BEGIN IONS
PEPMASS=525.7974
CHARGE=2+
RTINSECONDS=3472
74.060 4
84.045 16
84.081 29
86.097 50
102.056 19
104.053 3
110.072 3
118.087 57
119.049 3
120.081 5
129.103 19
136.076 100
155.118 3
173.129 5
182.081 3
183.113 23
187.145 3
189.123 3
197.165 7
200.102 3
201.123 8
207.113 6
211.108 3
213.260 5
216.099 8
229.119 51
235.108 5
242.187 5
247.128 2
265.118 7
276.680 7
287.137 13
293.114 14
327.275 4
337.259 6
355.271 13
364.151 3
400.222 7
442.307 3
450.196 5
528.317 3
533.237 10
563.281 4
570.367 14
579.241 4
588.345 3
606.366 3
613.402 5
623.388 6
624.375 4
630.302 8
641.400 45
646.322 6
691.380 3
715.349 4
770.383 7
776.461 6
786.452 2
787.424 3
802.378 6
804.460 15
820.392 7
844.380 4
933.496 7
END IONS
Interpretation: KLISQAYEV (confident)
Mods: none; Calculated mass: 1049.5757 Da; Mass error: +4.3 ppm; Intensity explained: 80%; Bond coverage: 7 of 8; From protein: DnaJ homolog subfamily A member 4 (DNAJA4, Q8WW22); Residues the ladder does not order: K1-L2
Peak identities: 84.045: imm. E-H2O, 84.081: imm. K-NH3, 86.097: imm. L/I, 102.056: imm. E, 118.087: y1, 136.076: imm. Y, 173.129: internal IS-CO, 183.113: internal IS-H2O, 200.102: internal QA, 201.123: internal IS, 207.113: internal AY-CO, 216.099: internal SQ, 229.119: y2-H2O, 235.108: internal AY, 242.187: b2, 247.128: y2, 265.118: internal YE-CO, 276.680: b5-H2O 2+, 287.137: internal SQA, 293.114: internal YE, 327.275: a3, 337.259: b3-H2O, 355.271: b3, 364.151: internal AYE, 400.222: internal ISQA, 442.307: b4, 450.196: internal SQAY, 570.367: b5, 613.402: a6, 623.388: b6-H2O, 624.375: b6-NH3, 641.400: b6, 786.452: b7-H2O, 787.424: b7-NH3, 804.460: b7, 933.496: b8

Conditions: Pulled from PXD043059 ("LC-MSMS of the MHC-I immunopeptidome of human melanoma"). The sample derives from Homo sapiens. Sample conditions: extract: MHC class I immunoprecipitated peptides. Digestion enzyme: none used. These spectra were measured on orbitrap.